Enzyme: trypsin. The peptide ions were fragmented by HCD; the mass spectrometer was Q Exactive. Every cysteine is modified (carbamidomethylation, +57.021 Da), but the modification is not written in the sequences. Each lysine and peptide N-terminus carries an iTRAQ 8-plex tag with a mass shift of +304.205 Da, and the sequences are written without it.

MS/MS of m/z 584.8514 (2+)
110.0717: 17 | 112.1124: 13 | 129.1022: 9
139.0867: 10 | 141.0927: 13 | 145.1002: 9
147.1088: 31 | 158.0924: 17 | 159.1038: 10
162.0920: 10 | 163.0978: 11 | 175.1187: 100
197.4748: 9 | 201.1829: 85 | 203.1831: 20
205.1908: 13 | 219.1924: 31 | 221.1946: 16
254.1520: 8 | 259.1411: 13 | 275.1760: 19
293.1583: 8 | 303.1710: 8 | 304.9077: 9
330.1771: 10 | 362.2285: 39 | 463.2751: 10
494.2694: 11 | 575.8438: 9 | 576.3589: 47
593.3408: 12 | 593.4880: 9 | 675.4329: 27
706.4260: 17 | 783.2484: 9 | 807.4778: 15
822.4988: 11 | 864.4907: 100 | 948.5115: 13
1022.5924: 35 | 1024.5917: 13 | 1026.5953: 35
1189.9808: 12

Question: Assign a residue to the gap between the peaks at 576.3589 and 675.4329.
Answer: For a gap of 99.0740, the match is valine (V), with residue mass 99.0684.

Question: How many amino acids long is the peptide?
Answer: Residues: 8.

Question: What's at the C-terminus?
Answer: R, arginine.

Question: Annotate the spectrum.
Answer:
  175.12 y1 +R
  494.27 y4 +FAT
  593.34 y5 +V
  706.43 y6 +L
  807.48 y7 +T
  362.23 b1 +G
  463.28 b2 +T
  576.36 b3 +L
  675.43 b4 +V
  822.50 b5 +F
  158.09 y1-17
  259.14 y2-17
  330.18 y3-17
  575.84 parent-18(2+)

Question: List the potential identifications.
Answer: GTLVFATR - confident

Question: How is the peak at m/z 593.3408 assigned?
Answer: The identity of the m/z 593.3408 peak is y5: the last 5 residues (VFATR), charge 1+.

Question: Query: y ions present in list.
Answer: y1, y4, y5, y6 and y7.